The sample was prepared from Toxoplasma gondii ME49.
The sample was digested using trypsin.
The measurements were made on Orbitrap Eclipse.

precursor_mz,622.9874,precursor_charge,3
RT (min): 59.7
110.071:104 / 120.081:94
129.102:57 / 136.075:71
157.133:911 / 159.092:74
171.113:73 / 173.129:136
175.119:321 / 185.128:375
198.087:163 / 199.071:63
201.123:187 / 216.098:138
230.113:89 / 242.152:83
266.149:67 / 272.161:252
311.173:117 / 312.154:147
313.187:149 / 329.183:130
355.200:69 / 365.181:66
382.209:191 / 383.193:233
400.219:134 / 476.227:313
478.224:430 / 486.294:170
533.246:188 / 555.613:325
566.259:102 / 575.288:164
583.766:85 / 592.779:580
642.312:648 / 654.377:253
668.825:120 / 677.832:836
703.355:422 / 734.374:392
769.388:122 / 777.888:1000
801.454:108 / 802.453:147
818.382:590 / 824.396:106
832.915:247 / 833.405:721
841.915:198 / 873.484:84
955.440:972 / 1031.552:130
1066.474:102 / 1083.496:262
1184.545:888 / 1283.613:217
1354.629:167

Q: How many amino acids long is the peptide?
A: Peptide length = 16 residues.

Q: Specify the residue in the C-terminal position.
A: It is arginine (R).

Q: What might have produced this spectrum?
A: ALQSLAVTQHDQVWDR
Reliability: almost certain

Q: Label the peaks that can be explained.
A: 110.071 imm(H), 157.133 a2, 159.092 imm(W), 171.113 int AV, 173.129 int SL-CO, 175.119 y1, 185.128 b2, 198.087 int QS-H2O, 201.123 int SL, 216.098 int QS, 230.113 int TQ, 242.152 int LQ, 272.161 int SLA, 311.173 int LQS-H2O, 313.187 b3, 329.183 int LQS, 382.209 b4-H2O, 383.193 b4-NH3, 400.219 b4, 476.227 y3, 478.224 y7^2, 533.246 y8-H2O^2, 575.288 y4, 583.766 y9-H2O^2, 592.779 y9^2, 642.312 y10^2, 668.825 y11-H2O^2, 677.832 y11^2, 703.355 y5, 734.374 y12^2, 777.888 y13^2, 818.382 y6, 832.915 y14-H2O^2, 833.405 y14-NH3^2, 841.915 y14^2, 955.440 y7, 1031.552 b10-H2O, 1066.474 y8-NH3, 1083.496 y8, 1184.545 y9, 1283.613 y10

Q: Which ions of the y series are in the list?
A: y1, y3, y4, y5, y6, y7, y8, y9, y10, y11, y12, y13 and y14.

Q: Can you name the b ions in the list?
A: b2, b3 and b4.

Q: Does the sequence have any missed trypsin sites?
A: None were missed.

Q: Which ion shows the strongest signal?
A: m/z: 777.888 | Ion: y13^2 | Description: the last 13 residues (SLAVTQHDQVWDR), charge 2+